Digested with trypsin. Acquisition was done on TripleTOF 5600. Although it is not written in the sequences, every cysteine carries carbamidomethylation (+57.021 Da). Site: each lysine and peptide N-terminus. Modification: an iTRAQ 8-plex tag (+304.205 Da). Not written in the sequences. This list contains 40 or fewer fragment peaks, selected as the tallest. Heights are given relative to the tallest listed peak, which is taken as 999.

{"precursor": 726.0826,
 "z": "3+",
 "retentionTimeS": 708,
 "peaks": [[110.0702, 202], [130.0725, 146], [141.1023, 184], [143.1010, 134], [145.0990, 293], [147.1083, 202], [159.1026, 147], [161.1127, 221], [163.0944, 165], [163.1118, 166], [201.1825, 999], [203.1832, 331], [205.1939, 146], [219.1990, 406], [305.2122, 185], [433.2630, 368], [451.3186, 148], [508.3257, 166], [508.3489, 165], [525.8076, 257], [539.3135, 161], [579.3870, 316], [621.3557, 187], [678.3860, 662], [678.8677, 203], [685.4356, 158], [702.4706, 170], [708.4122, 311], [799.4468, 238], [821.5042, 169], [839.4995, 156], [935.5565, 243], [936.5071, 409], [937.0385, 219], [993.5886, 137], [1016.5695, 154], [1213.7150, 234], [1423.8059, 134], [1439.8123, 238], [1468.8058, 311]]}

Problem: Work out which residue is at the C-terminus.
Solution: Residue: lysine (K).

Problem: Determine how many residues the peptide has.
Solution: 14 residues.

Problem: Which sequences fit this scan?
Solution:
#1 QLRPGHTFNIEAGK	0.99

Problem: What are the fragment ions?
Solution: 678.3860 [b9^2] | 433.2630 [b1] | 579.3870 [y3] | 1468.8058 [b10] | 708.4122 [y4] | 935.5565 [y6] | 799.4468 [b11^2] | 110.0702 [imm(H)] | 621.3557 [b8^2] | 305.2122 [tag ion] | 821.5042 [y5] | 508.3489 [y2] | 539.3135 [b7-NH3^2] | 685.4356 [b3-NH3] | 839.4995 [b5-NH3] | 451.3186 [y1] | 993.5886 [b6]

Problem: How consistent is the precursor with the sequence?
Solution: Error -5.2 ppm vs. calculated m/z 726.0864.

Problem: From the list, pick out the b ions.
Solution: b1, b6, b8, b9, b10 and b11.